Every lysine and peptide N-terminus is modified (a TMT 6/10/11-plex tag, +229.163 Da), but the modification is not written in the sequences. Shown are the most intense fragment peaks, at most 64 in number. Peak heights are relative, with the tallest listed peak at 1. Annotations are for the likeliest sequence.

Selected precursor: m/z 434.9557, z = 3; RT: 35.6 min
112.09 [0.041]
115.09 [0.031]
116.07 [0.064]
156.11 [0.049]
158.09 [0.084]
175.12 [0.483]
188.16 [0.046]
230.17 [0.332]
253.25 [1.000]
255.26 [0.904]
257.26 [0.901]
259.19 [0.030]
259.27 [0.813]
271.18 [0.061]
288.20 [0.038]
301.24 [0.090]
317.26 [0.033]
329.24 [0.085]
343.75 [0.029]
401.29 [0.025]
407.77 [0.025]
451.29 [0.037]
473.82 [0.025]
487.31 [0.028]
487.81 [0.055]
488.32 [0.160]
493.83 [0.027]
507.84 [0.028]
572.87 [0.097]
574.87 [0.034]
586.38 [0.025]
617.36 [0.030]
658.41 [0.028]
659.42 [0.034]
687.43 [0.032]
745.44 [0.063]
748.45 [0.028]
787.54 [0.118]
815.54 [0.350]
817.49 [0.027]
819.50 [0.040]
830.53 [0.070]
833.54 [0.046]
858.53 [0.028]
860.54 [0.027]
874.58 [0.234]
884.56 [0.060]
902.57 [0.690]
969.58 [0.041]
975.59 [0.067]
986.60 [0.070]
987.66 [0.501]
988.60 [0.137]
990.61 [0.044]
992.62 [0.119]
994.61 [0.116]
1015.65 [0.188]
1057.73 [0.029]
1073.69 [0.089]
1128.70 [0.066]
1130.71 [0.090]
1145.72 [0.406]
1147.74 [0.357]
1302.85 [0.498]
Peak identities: 112.09 is immonium R-NH3, 158.09 is y1-NH3, 175.12 is y1, 230.17 is tag ion, 271.18 is y2-NH3, 288.20 is y2, 301.24 is a1, 329.24 is b1, 343.75 is b2^2, 401.29 is y3, 487.81 is y6^2, 488.32 is y4, 617.36 is y5, 687.43 is internal KESI, 787.54 is a3, 815.54 is b3, 874.58 is a4, 884.56 is b4-H2O, 902.57 is b4, 987.66 is a5, 1015.65 is b5, 1302.85 is p
Peptide matches:
1) VKESIIR	0.99
Mods: only the fixed ones; Mass error: +1.2 ppm; Backbone bonds with an ion: 6 of 6; Organism: Pisum sativum; Observed mass: 1301.845 Da; Residues whose order the peaks leave open: none

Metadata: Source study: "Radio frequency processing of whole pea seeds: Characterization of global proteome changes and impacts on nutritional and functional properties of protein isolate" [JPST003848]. The sample material stems from Lathyrus oleraceus subsp. oleraceus. Sample conditions: material: seed protein isolate. Digestion enzyme: trypsin. Data acquired on Q Exactive.